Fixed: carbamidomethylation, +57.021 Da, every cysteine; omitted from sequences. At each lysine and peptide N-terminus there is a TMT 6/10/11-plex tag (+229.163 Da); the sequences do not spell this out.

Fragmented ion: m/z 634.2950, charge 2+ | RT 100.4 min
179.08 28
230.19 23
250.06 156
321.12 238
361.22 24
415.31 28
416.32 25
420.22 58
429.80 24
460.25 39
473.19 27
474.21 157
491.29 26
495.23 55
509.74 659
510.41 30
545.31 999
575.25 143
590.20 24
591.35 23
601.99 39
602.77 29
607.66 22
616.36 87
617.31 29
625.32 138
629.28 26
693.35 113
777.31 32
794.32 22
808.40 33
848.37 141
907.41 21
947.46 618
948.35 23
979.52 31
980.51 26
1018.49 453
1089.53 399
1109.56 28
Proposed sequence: AEM[Oxidation]EAAVAAC
Confidence in the match: very strong
Other candidates: none
Formula: C48[13C]4H87N12[15N]O19S2
Explained intensity: 46%
Source protein: Methylmalonate-semialdehyde/malonate-semialdehyde dehydrogenase [acylating], mitochondrial (Aldh6a1, Q02253)
Position in protein: 77-86
Organism: Rattus norvegicus
Neutral mass: 1266.575 Da
Termini: one end was not made by the enzyme
Labelled peaks:
179.08 28 y1
230.19 23 ?
250.06 156 y2
321.12 238 y3
361.22 24 ?
415.31 28 ?
416.32 25 ?
420.22 58 y4
429.80 24 ?
460.25 39 ?
473.19 27 y5-H2O
474.21 157 ?
491.29 26 y5
495.23 55 ?
509.74 659 ?
510.41 30 ?
545.31 999 ?
575.25 143 ?
590.20 24 ?
591.35 23 ?
601.99 39 ?
602.77 29 ?
607.66 22 ?
616.36 87 ?
617.31 29 ?
625.32 138 precursor-H2O++
629.28 26 ?
693.35 113 ?
777.31 32 b5
794.32 22 ?
808.40 33 ?
848.37 141 b6
907.41 21 ?
947.46 618 b7
948.35 23 b7 isotope
979.52 31 ?
980.51 26 ?
1018.49 453 b8
1089.53 399 b9
1109.56 28 ?

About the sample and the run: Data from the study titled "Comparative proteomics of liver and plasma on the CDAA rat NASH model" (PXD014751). The sample analysed here came from Rattus norvegicus. Rats were fed a choline-deficient L-amino acid-defined (CDAA) diet with cholesterol to induce NASH or a choline-supplemented (CSAA) control diet, and liver and plasma were profiled by TMT proteomics at 12 weeks to find fibrosis-predictive plasma biomarkers. Healthy and diseased animals were distributed equally across TMT plexes, and the results were integrated with liver RNA-Seq and histology. Sample details: strain: Han Wistar (RjHan:WI); time: 12 weeks on diet; diet: CDAA and CSAA animals mixed in one TMT plex. The digest was prepared with trypsin. Recorded with CID fragmentation (instrument: Orbitrap Fusion Lumos). Fragments were measured at unit resolution, so match them within 0.5 m/z.